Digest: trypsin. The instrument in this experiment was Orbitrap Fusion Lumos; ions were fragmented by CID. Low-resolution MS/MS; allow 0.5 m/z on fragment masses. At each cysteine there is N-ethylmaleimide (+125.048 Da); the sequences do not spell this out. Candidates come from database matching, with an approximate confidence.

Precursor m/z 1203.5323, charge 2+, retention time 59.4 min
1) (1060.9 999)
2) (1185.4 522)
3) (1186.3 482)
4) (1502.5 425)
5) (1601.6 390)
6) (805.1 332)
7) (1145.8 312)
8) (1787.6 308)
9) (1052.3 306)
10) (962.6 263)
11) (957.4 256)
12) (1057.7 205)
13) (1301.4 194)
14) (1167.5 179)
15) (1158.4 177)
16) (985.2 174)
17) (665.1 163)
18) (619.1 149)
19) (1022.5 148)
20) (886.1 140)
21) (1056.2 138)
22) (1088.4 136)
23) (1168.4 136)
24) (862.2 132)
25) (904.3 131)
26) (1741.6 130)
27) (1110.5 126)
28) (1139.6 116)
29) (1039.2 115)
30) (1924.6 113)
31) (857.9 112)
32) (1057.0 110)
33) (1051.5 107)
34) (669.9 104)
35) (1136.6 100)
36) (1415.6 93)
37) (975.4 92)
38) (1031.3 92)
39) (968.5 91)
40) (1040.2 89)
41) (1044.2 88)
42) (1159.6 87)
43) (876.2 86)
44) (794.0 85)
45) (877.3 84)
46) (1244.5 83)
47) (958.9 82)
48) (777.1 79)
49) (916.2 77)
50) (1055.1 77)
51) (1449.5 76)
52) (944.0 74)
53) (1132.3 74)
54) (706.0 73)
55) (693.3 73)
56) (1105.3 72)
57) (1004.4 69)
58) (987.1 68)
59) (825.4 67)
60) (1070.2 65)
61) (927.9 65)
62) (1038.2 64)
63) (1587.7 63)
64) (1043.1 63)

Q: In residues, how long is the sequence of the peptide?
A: Residue count: 22.

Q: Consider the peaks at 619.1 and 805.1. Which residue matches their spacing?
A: Delta = 186.0; match: tryptophan (W) (residue mass 186.1).

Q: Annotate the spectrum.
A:
665.1 → y6
794.0 → y7
957.4 → y8
1244.5 → y11
1301.4 → y12
1415.6 → y13
1502.5 → y14
1601.6 → y15
1787.6 → y16
1924.6 → y17
1060.9 → y19++
1110.5 → y20++
1145.8 → y21++
619.1 → b6
805.1 → b7
904.3 → b8
1105.3 → b10
1449.5 → b14
1741.6 → b16
1088.4 → b10-NH3
876.2 → a8

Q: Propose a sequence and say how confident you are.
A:
- DAVPVHWVSNGGTEYEMQDGSK (prob. 0.99)

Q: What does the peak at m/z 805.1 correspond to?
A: You are looking at b7 at m/z 805.1, which corresponds to the first 7 residues (DAVPVHW), charge 1+.